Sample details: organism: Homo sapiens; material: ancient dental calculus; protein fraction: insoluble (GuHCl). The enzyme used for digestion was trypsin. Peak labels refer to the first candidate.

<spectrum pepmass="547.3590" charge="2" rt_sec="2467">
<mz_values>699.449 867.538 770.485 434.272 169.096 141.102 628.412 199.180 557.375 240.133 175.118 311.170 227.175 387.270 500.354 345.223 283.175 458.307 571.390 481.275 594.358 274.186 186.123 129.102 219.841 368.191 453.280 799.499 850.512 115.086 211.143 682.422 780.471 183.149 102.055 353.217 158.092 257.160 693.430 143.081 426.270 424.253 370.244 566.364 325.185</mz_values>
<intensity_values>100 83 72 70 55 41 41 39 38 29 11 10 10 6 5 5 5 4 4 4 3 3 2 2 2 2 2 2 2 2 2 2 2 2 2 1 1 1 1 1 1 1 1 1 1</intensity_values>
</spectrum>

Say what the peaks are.
y(1)	175.118
y(2)	274.186
y(3)	387.270
y(4)	500.354
y(5)	557.375
y(6)	628.412
y(7)	699.449
y(8)	770.485
y(9)	867.538
y(9)++	434.272
b(2)	227.175
b(7)	594.358
y(1)-NH3	158.092
y(2)-NH3	257.160
y(3)-NH3	370.244
y(7)-NH3	682.422
y(9)-NH3	850.512
a(2)	199.180
a(7)	566.364
int(AA-CO)	115.086
int(PA-CO)	141.102
int(AA)	143.081
int(PA)	169.096
int(LP-CO)	183.149
int(LP)	211.143
int(PAA)	240.133
int(PAAA)	311.170
int(LPAA)	353.217
int(PAAAG)	368.191
int(PAAAGL)	481.275

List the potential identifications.
1) LLPAAAGLLVR 0.99
Apparently also in the isolation window: GKLPLNSEVEILGIR, charge 3, m/z 546.66; its peaks: b(2) 186.123, y(3) 345.223, y(4) 458.307, y(5) 571.390, y(7) 799.499